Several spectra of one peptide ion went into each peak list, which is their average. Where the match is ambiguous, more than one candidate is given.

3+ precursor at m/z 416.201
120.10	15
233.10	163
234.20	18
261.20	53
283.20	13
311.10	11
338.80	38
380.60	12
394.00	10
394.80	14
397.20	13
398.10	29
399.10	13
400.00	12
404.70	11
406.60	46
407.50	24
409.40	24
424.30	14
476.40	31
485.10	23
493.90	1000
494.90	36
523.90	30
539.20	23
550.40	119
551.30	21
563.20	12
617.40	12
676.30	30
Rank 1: FIYFHDYNK
Estimated confidence: 99%
Also possible: -
Modifications: none | Calculated monoisotopic mass: 1245.5819 Da | Share of listed intensity explained: 73% | From protein: Dihydroxyacetone kinase 1 (dak1, O13902) | Residues: 35-43 | Order taken from the database: I2-F4, D6-K9
Peak identities: y7^2+ or b7^2+ = 493.90 | a2 = 233.10 | y8^2+ = 550.40 | y5^2+ = 338.80 | y5 = 676.30 | y4 = 539.20

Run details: The specimen is from Schizosaccharomyces pombe. MS2 fragmentation method: CID. Expect fragment mass errors of up to 0.5 m/z.